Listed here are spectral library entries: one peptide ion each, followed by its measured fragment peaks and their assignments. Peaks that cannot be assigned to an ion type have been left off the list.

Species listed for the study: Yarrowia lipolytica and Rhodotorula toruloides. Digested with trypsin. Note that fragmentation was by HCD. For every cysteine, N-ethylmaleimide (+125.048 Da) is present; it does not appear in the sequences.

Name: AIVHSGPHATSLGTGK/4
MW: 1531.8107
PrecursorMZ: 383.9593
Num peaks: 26
110.070 78 H immonium
129.101 55 y1-H2O+
130.086 24 y1-NH3+
147.112 26 y1+
157.132 92 a2+
172.599 11 y4-H2O++
185.128 26 b2+
186.123 23 y2-H2O+
204.133 81 y2+
237.133 28 internal VH
305.180 29 y3+
344.191 31 y4-H2O+
362.202 100 y4+
379.172 26 internal HSGP
400.213 58 b8++
417.213 25 y13+++
435.732 50 b9++
477.246 28 b10-H2O++
486.255 16 b10++
520.765 31 b11-H2O++
529.772 16 b11++
547.785 21 y12-H2O++
556.790 28 y12++
625.317 22 y13++
663.374 24 y7+
734.408 21 y8+
P(correct): 99%

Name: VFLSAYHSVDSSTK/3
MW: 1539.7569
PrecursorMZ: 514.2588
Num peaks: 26
110.070 7 H immonium
120.080 43 F immonium
129.101 7 y1-H2O+
136.075 7 Y immonium
147.112 8 y1+
187.107 10 internal SV
215.101 6 internal VD
219.148 58 a2+
247.143 24 b2+
248.160 7 y2+
422.224 15 y4+
430.709 16 y8++
512.240 12 y9++
547.759 17 y10++
582.270 6 y11-H2O++
591.275 58 y11++
636.320 7 y6+
638.812 17 y12-H2O++
647.817 100 y12++
712.346 5 y13-H2O++
721.351 45 y13++
723.351 29 y7+
860.410 25 y8+
1023.472 10 y9+
1094.507 6 y10+
1181.540 8 y11+
P(correct): 99%

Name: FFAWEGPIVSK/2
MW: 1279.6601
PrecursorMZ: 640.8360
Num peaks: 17
120.080 44 F immonium
129.102 9 y1-H2O+
147.112 6 y1+
159.091 9 W immonium
234.144 13 y2+
267.149 75 a2+
295.143 50 b2+
333.213 5 y3+
366.181 22 b3+
449.738 4 y8-NH3++
543.353 5 y5+
600.371 36 y6+
711.404 5 y7-H2O+
729.413 42 y7+
915.491 57 y8+
986.527 100 y9+
1133.587 9 y10+
P(correct): 99%